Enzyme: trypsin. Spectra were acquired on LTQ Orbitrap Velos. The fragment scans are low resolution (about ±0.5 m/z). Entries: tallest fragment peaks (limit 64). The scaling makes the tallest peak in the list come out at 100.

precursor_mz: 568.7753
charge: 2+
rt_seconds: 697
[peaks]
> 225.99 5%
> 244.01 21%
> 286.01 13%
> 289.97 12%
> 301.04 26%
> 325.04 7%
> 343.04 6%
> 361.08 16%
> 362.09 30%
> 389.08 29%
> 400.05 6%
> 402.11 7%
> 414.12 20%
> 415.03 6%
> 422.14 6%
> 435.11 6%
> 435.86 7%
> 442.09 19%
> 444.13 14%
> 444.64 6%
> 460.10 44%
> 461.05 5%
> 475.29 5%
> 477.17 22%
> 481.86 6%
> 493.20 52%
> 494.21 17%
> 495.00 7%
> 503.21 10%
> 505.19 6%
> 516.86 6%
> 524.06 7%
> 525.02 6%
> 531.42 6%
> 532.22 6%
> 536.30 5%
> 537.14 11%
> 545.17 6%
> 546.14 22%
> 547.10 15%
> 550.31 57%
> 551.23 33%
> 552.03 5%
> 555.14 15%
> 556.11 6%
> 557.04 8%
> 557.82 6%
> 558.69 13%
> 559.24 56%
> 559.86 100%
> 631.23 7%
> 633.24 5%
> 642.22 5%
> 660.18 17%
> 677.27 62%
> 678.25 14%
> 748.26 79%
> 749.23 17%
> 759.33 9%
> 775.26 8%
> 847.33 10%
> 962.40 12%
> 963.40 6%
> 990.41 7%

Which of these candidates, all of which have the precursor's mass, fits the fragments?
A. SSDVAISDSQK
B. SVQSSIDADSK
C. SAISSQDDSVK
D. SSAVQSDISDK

Answer: A (SSDVAISDSQK). Number of matched b and y ions: 14 for A, 5 for B, 2 for C and 5 for D.

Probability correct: 99%
Matched peaks: 362.09 y3, 477.17 y4, 677.27 y6, 748.26 y7, 847.33 y8, 962.40 y9, 289.97 b3, 389.08 b4, 460.10 b5, 660.18 b7, 775.26 b8, 990.41 b10, 546.14 y5-H2O, 442.09 b5-H2O, 555.14 b6-H2O, 642.22 b7-H2O, 361.08 a4, 545.17 a6, 559.86 parent-H2O++, 461.05 b5 M+1, 556.11 b6-H2O M+1, 678.25 y6 M+1, 749.23 y7 M+1, 963.40 y9 M+1